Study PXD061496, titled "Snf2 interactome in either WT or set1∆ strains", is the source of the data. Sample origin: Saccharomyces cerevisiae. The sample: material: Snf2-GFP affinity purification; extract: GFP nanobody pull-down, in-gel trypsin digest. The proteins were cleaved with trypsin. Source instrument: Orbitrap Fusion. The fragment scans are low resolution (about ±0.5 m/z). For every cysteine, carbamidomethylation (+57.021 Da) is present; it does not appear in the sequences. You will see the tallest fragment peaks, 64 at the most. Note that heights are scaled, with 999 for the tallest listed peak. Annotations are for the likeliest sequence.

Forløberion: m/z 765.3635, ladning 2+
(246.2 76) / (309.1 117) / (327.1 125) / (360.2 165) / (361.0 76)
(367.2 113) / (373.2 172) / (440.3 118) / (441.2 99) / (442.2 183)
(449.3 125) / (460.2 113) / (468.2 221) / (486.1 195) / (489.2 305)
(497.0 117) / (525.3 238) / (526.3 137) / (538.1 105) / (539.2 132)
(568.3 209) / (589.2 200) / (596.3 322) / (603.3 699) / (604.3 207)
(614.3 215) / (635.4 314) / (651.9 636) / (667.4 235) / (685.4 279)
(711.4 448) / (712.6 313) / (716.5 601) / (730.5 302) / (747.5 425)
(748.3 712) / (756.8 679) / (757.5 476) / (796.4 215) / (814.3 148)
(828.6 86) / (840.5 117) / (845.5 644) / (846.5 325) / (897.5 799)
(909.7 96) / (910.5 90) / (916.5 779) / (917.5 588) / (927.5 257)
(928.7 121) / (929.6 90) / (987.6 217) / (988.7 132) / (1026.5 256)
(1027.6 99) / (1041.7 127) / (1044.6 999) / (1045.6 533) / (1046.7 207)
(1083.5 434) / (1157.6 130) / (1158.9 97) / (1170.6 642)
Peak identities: 246.2 -> y2, 360.2 -> y3, 373.2 -> b3, 468.2 -> b4-H2O, 489.2 -> y4, 525.3 -> b5-H2O, 596.3 -> b6-H2O, 603.3 -> y5, 604.3 -> y5 isotope, 614.3 -> b6, 667.4 -> b7-H2O, 685.4 -> b7, 716.5 -> y6, 756.8 -> prec-H2O^2, 796.4 -> b8-H2O, 814.3 -> b8, 845.5 -> y7, 846.5 -> y7 isotope, 916.5 -> y8, 917.5 -> y8 isotope, 927.5 -> b9, 987.6 -> y9, 988.7 -> y9 isotope, 1026.5 -> y10-H2O, 1041.7 -> b10, 1044.6 -> y10, 1045.6 -> y10 isotope, 1157.6 -> y11, 1170.6 -> b11
Shortlist:
#1 ES(+27.99)QIGAAELNENAR - weak, 55%
#2 (+27.99)-ESQIGAAELNENAR - very weak, 30%
Neutral mass: 1528.712 Da